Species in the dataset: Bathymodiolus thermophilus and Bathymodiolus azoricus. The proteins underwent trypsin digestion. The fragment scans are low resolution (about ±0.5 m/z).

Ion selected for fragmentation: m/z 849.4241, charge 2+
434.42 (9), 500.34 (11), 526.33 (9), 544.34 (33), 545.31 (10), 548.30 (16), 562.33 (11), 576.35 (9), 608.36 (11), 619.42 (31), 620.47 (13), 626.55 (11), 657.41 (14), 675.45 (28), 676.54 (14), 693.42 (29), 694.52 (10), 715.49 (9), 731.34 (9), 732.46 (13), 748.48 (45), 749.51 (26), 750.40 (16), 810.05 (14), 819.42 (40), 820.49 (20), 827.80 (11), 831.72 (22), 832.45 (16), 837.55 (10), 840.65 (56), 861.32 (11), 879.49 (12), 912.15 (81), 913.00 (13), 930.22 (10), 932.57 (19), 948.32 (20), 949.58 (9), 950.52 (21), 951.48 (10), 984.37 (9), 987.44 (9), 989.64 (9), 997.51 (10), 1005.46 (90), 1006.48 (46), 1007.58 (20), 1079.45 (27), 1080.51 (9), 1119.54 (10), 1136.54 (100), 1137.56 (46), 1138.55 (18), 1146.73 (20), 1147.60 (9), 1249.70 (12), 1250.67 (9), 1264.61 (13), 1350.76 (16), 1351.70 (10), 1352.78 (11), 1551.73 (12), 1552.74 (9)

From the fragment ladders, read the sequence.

The precursor sits at m/z 849.4241 with charge 2+, so the neutral mass is 1696.834 Da.

y ladder, read from the C-terminal end, beginning with water plus a proton (19.018):
y ion 434.42: +415.40 = unidentified residues
y ion 548.30: +113.88 = N
y ion 619.42: +71.12 = A
y ion 748.48: +129.06 = E
y ion 819.42: +70.94 = A
y ion 1005.46: +186.04 = possibly W, or A + D, or E + G, or S + V
y ion 1136.54: +131.08 = M
y ion 1249.70: +113.16 = L/I
y ion 1350.76: +101.06 = T
Subtract the last y ion from the whole peptide (MH+): 347.08 = unidentified residues

Beginning at a proton (1.007), read the b ions from the N-terminus:
b ion 562.33: +561.32 = unidentified residues
b ion 693.42: +131.09 = M
b ion 750.40: +56.98 = G
b ion 879.49: +129.09 = E
b ion 950.52: +71.03 = A
b ion 1079.45: +128.93 = E
b ion 1264.61: +185.16 = possibly A + N, or G + K/Q
b ion 1551.73: +287.12 = possibly M + R, or T + W
From the last b ion to the whole peptide (MH+ - H2O): 128.10 = K/Q

Reading, N- to C-terminus: [347.08 Da]TLMGEAEAN[287.12 Da](K/Q) (unresolved stretches are given as masses). L stands for leucine or isoleucine, which have the same mass.

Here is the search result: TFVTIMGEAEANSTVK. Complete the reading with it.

347.08 Da is TFV, whose residues add up to 347.185.
287.12 Da is STV, whose residues add up to 287.148.
The peptide's calculated mass is 1696.834 Da.

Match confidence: 99%
Ion assignments:
* 434.42 = y4
* 544.34 = b5-H2O
* 545.31 = b5-H2O isotope
* 548.30 = y5
* 562.33 = b5
* 619.42 = y6
* 620.47 = y6 isotope
* 675.45 = b6-H2O
* 676.54 = b6-H2O isotope
* 693.42 = b6
* 694.52 = b6 isotope
* 731.34 = y7-NH3
* 732.46 = b7-H2O
* 748.48 = y7
* 749.51 = y7 isotope
* 750.40 = b7
* 819.42 = y8
* 820.49 = y8 isotope
* 840.65 = precursor-H2O 2+
* 879.49 = b8
* 950.52 = b9
* 951.48 = b9 isotope
* 987.44 = y10-H2O
* 1005.46 = y10
* 1006.48 = y10 isotope
* 1079.45 = b10
* 1080.51 = b10 isotope
* 1119.54 = y11-NH3
* 1136.54 = y11
* 1137.56 = y11 isotope
* 1249.70 = y12
* 1250.67 = y12 isotope
* 1264.61 = b12
* 1350.76 = y13
* 1551.73 = b15
* 1552.74 = b15 isotope